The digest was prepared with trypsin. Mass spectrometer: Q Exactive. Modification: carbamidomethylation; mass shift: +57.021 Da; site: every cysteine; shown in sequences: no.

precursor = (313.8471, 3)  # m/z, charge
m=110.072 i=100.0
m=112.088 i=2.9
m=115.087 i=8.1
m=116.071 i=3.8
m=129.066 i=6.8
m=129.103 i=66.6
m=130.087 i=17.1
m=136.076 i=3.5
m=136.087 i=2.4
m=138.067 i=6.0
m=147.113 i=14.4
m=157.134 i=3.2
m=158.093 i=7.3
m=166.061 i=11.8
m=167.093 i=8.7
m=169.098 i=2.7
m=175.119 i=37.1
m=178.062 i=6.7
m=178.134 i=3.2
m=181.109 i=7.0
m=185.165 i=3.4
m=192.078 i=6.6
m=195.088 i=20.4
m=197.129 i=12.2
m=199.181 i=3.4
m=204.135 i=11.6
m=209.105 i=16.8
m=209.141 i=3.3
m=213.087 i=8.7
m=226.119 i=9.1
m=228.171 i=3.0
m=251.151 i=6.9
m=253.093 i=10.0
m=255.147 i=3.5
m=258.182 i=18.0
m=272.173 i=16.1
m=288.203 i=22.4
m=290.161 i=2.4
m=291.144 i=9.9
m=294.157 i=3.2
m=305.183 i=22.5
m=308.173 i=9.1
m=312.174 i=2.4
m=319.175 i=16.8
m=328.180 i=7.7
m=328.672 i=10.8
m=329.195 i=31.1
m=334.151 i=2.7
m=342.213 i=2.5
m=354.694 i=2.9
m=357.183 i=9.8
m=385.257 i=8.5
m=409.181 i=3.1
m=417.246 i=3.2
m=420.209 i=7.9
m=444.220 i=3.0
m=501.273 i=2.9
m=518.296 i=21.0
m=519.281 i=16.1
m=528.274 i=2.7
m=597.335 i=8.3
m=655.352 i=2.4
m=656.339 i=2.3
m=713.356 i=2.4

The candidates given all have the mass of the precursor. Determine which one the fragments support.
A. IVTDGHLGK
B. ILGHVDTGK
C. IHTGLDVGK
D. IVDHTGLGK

B, that is, ILGHVDTGK.

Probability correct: 0.99
Peak annotations: 110.072 immonium H, 129.103 y1-H2O+, 130.087 y1-NH3+, 147.113 y1+, 199.181 a2+, 204.135 y2+, 294.157 int(GHV), 305.183 y3+, 308.173 p-NH3+++, 328.672 y6++, 357.183 y7++, 409.181 int(GHVD), 420.209 y4+, 501.273 y5-H2O+, 519.281 y5+, 656.339 y6+, 713.356 y7+